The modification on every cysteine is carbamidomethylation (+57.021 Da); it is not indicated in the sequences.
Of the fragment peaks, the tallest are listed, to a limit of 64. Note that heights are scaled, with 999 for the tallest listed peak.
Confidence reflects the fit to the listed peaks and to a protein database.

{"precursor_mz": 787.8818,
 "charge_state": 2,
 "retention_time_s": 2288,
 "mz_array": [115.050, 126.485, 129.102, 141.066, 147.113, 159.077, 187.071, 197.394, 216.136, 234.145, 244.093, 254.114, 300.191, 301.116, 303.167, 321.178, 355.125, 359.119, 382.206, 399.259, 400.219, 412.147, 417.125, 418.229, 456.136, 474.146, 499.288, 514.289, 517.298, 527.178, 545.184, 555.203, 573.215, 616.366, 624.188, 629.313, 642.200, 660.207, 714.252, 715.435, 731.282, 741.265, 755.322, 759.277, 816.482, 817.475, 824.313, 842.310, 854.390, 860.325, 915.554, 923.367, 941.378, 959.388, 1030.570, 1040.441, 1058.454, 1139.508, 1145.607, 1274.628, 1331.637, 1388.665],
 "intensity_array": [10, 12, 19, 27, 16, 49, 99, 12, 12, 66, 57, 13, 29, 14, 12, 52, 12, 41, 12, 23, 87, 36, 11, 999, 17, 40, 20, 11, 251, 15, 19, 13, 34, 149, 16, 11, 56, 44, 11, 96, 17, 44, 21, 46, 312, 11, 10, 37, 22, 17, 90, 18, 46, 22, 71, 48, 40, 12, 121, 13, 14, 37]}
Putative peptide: GEGGEDDVTVVVPSSK
Posterior probability: 0.99
Also possible: n/a
Modifications: none | Theoretical neutral mass: 1573.7471 Da | Precursor error: +1.2 ppm | Explained intensity: 90% | Bonds covered: 14 of 15 | Taxon: Sordaria macrospora | Measured neutral mass: 1573.749 Da
What each peak is:
147.113: y1 +K
234.145: y2 +S
321.178: y3 +S
418.229: y4 +P
517.298: y5 +V
616.366: y6 +V
715.435: y7 +V
816.482: y8 +T
915.554: y9 +V
1030.570: y10 +D
1145.607: y11 +D
1274.628: y12 +E
187.071: b2 +GE
244.093: b3 +G
301.116: b4 +G
545.184: b6 +ED
660.207: b7 +D
759.277: b8 +V
860.325: b9 +T
959.388: b10 +V
1058.454: b11 +V
129.102: y1-H2O
216.136: y2-H2O
303.167: y3-H2O
400.219: y4-H2O
499.288: y5-H2O
629.313: y12-NH3++
412.147: b5-H2O
527.178: b6-H2O
642.200: b7-H2O
741.265: b8-H2O
842.310: b9-H2O
941.378: b10-H2O
1040.441: b11-H2O
1139.508: b12-H2O
159.077: a2
731.282: a8
115.050: GG internal
300.191: VTV internal
359.119: GGED internal
399.259: VTVV internal
417.125: GEDD internal

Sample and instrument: The sample derives from Sordaria macrospora. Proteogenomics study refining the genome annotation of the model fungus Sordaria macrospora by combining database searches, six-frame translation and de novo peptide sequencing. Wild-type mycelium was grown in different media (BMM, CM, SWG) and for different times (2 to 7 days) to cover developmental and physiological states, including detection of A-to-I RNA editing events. Experimental condition: strain: R19027 (wild type); genotype: wild type; genome: PRJNA391581; material: mycelium; time: 7 days; medium: BMM liquid medium; method: trypsin digestion, pH 8. Protein cleavage by trypsin.